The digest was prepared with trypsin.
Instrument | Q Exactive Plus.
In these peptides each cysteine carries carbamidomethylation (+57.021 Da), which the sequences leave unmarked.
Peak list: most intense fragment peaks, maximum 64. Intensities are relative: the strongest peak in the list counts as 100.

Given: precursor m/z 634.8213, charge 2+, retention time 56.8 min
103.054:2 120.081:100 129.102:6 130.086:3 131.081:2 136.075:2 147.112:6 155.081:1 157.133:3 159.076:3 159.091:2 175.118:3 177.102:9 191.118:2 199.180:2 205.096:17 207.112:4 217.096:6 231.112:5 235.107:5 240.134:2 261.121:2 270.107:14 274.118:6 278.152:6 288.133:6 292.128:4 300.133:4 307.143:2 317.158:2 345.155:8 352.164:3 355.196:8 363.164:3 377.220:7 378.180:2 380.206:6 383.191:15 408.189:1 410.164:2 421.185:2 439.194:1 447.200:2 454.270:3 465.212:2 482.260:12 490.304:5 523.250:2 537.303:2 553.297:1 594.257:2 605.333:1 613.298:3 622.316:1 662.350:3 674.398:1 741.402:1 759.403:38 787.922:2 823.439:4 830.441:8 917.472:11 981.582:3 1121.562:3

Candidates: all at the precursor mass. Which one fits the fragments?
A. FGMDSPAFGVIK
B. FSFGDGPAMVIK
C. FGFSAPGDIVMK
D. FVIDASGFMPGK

It is C, FGFSAPGDIVMK. Counting the matched b and y ions gives 3 for A, 6 for B, 14 for C and 2 for D.

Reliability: almost certain
Peak labels: y(1) 147.11, y(2) 278.15, y(3) 377.22, y(4) 490.30, y(5) 605.33, y(6) 662.35, y(7) 759.40, y(7)^2 380.21, y(8) 830.44, y(9) 917.47, y(11) 1121.56, b(2) 205.10, b(3) 352.16, b(4) 439.19, y(1)-H2O 129.10, y(1)-NH3 130.09, b(4)-H2O 421.19, a(2) 177.10, int. SA-CO 131.08, int. PG 155.08, int. SA 159.08, int. FS-CO 207.11, int. FS-H2O 217.10, int. FS 235.11, int. PGD 270.11, int. GFS-H2O 274.12, int. GFS 292.13, int. GFSA 363.16, int. PGDI 383.19, int. PGDIV 482.26, int. PGDIVM 613.30, immonium F 120.08